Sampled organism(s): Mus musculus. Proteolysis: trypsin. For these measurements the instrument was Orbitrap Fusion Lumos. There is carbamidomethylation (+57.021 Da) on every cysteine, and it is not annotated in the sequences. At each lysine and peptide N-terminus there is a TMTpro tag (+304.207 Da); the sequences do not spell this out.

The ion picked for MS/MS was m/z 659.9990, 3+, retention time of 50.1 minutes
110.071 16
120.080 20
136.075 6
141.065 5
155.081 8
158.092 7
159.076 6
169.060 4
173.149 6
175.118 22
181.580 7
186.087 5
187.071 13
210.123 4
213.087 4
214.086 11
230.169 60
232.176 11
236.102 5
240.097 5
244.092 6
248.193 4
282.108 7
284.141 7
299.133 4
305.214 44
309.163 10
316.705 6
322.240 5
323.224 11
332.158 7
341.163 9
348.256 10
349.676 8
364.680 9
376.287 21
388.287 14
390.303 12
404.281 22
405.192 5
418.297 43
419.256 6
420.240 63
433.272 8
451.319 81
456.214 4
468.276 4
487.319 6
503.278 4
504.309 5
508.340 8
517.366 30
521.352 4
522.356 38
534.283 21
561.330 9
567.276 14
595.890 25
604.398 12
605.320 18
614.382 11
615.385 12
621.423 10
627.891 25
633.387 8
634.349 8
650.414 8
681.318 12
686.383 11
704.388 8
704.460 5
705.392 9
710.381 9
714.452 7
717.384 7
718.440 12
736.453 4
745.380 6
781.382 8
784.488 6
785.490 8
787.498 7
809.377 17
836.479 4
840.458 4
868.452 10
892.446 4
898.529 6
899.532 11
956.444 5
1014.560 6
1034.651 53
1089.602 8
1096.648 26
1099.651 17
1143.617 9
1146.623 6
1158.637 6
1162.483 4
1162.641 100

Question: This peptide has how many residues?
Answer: The peptide is 12 residues long.

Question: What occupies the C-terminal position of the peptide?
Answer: It is lysine (K).

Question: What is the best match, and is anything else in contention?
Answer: DM[Oxidation]NQFGEGEQAK
Est. probability: 99%

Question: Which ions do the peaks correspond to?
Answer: {"451.319": "y1+", "522.356": "y2+", "650.414": "y3+", "836.479": "y5+", "420.240": "b1+", "567.276": "b2+", "681.318": "b3+", "809.377": "b4+", "956.444": "b5+", "633.387": "y3-NH3+", "503.278": "b2-CH4SO+", "745.380": "b4-CH4SO+", "892.446": "b5-CH4SO+", "781.382": "a4+", "244.092": "internal GEG", "120.080": "Imm-F", "305.214": "cleaved tag"}

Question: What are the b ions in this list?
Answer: b1, b2, b3, b4 and b5.

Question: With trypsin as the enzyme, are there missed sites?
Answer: None present.